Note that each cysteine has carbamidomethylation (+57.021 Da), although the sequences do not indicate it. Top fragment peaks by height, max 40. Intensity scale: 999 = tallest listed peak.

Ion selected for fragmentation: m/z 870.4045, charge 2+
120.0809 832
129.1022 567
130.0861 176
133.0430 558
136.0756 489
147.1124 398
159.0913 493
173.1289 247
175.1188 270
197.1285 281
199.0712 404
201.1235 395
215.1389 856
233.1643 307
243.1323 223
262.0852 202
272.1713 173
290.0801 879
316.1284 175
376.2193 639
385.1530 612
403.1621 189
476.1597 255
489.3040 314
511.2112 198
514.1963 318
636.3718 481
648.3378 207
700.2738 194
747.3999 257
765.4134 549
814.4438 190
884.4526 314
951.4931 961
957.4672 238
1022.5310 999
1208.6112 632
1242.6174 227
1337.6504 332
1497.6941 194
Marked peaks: 147.1124 y1, 376.2193 y3, 489.3040 y4, 636.3718 y5, 765.4134 y6, 951.4931 y7, 1022.5310 y8, 1208.6112 y9, 1337.6504 y10, 1497.6941 y11, 243.1323 b2, 403.1621 b3, 129.1022 y1-H2O, 130.0861 y1-NH3, 747.3999 y6-H2O, 385.1530 b3-H2O, 514.1963 b4-H2O, 700.2738 b5-H2O, 215.1389 a2, 262.0852 internal CE-CO, 290.0801 internal CE, 316.1284 internal EW, 476.1597 internal CEW, 120.0809 imm(F), 133.0430 imm(C(cam)), 159.0913 imm(W)
Candidate sequences:
1. EICEWAWEFLTQK (prob. 99%)
Elemental formula: C81H114N18O23S; Calculated monoisotopic mass: 1738.8025 Da; Precursor error: -4.6 ppm; Share of listed intensity explained: 76%; Cleavages seen: 10 of 12; Protein match: Alanine--tRNA ligase (A0A7M7QGL2); Stretches of unproven order: E1-I2, T11-Q12

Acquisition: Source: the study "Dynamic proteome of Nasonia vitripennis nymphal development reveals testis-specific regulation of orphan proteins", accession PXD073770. The specimen is from Nasonia vitripennis. The sample was digested using trypsin. Data acquired on Q Exactive HF.